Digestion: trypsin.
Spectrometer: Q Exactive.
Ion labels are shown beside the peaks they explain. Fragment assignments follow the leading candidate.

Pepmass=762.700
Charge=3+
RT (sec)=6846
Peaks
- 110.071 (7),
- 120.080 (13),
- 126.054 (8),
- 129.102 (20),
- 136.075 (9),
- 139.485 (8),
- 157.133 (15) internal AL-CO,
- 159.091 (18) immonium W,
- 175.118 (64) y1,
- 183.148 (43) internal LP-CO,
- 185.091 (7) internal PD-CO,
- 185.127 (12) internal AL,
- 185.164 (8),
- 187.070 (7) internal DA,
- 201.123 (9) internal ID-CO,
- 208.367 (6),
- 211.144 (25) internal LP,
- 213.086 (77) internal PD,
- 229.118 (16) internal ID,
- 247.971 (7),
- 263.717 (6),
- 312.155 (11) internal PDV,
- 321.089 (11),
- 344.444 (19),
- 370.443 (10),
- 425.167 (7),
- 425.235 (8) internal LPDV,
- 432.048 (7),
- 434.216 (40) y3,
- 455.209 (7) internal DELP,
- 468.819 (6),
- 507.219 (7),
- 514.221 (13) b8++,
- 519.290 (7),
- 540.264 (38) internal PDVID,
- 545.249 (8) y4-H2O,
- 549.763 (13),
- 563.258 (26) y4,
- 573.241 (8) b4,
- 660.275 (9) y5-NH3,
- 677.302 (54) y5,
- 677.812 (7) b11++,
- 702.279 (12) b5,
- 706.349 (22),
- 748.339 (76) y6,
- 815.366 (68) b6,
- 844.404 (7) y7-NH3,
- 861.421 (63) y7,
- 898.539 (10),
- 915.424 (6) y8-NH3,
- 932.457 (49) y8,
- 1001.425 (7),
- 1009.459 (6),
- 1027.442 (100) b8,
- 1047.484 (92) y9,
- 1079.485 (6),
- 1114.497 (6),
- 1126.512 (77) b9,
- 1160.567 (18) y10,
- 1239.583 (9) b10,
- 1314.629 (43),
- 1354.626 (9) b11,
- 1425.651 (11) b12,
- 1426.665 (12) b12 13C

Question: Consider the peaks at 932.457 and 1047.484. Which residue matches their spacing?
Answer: Observed difference: 115.027. Matching residue: aspartate (D). Residue mass: 115.027.

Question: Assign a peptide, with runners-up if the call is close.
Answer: WDRDELPDVIDALANEMQR, probability 99%

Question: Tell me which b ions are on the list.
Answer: b4, b5, b6, b8, b9, b10, b11 and b12.

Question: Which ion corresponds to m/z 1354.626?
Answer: The peak at m/z 1354.626 is b11: the first 11 residues (WDRDELPDVID), charge 1+.

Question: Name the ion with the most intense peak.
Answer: Identity of m/z 1027.442: b8 - the first 8 residues (WDRDELPD), charge 1+.